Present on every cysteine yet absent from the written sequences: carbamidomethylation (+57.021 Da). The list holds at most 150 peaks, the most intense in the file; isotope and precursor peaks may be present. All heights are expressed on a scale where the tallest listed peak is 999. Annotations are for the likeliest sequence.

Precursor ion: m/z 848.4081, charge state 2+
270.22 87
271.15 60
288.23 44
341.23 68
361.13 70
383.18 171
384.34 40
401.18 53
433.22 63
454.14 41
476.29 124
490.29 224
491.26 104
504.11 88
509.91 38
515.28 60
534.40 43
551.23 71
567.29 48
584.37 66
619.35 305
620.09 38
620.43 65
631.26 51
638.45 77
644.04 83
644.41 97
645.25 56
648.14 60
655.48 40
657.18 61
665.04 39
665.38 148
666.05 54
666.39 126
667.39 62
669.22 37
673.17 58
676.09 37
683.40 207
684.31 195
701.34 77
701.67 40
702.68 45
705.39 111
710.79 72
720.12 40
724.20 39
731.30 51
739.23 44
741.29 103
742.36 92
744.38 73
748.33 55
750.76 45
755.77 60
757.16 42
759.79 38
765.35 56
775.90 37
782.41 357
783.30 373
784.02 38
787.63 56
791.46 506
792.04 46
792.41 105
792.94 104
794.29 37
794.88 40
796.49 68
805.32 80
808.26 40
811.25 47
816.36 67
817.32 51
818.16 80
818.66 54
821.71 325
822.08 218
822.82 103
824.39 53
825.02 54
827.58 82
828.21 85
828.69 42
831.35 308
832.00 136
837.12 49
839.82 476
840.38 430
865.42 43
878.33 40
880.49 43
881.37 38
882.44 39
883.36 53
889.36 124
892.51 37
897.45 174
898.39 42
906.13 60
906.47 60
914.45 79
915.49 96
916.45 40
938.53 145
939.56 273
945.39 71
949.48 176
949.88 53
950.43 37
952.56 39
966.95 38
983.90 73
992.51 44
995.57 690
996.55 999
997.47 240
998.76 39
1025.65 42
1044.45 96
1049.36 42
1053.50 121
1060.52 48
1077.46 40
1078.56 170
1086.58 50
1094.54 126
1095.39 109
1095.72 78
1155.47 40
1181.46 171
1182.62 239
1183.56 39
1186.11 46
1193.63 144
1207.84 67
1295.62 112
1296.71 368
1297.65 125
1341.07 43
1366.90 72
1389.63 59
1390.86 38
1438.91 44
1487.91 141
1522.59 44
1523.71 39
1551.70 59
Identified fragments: 490.29 y4, 619.35 y5 +E, 782.41 y6 +Y, 938.53 y8 +GV, 995.57 y9 +G, 1094.54 y10 +V, 1295.62 y12 +NS, 288.23 b3 +DAT, 401.18 b4 +I, 515.28 b5 +N, 701.34 b7 +SV, 914.45 b10 +GGV, 765.35 y6-NH3, 270.22 b3-H2O, 383.18 b4-H2O, 584.37 b6-H2O, 683.40 b7-H2O, 741.29 b8-NH3, 897.45 b10-NH3, 1060.52 b11-NH3, 839.82 prec-H2O++, 840.38 prec-NH3++, 384.34 b4-H2O isotope, 898.39 b10-NH3 isotope, 1095.39 y10 isotope
Candidate sequences: {"DATINSVGGVYESLDR": "high, 99%"}
Modifications: none | Molecular formula: C71H114N20O28 | Precursor error: -5.6 ppm | Intensity explained: 27% | Cleavages seen: 9 of 15 | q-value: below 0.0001 | From protein: valine--tRNA ligase (AB1Y20_012672, A0AB34IJ22) | Location: 390-405 | Organism: Prymnesium parvum | Precursor neutral mass: 1694.802 Da

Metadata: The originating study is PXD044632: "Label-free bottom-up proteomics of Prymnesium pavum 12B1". The sample was taken from Prymnesium parvum. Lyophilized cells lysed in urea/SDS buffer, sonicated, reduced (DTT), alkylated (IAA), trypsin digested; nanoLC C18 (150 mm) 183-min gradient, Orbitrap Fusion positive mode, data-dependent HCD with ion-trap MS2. Recorded for this sample: strain: 12B1; material: lyophilized cell pellet; extract: tryptic peptides (urea/SDS lysate). Digestion enzyme: trypsin. Instrument: Orbitrap Fusion, CID. The fragment scans are low resolution (about ±0.5 m/z).